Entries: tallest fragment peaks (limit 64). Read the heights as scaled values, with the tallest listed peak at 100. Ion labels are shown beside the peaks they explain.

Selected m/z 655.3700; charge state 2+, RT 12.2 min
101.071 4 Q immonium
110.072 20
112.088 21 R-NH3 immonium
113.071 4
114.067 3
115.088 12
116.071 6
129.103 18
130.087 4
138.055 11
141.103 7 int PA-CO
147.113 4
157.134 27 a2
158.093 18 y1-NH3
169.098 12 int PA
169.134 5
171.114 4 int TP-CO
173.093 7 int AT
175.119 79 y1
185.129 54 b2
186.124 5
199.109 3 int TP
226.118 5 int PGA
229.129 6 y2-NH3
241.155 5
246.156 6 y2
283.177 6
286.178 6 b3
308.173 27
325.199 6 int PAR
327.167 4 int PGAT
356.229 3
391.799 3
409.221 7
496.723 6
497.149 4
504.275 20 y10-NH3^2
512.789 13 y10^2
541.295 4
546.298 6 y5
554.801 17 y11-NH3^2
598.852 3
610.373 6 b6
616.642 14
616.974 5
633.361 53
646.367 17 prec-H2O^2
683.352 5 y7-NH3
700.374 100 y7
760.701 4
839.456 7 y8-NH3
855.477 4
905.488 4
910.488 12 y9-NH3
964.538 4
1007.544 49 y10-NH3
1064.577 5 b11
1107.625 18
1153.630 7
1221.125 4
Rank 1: LATPARPGATQAR - 99%
Mods: none
Molecular formula: C55H96N20O17

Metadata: Proteins were digested with trypsin. Fragmentation by HCD; spectra measured on Q Exactive.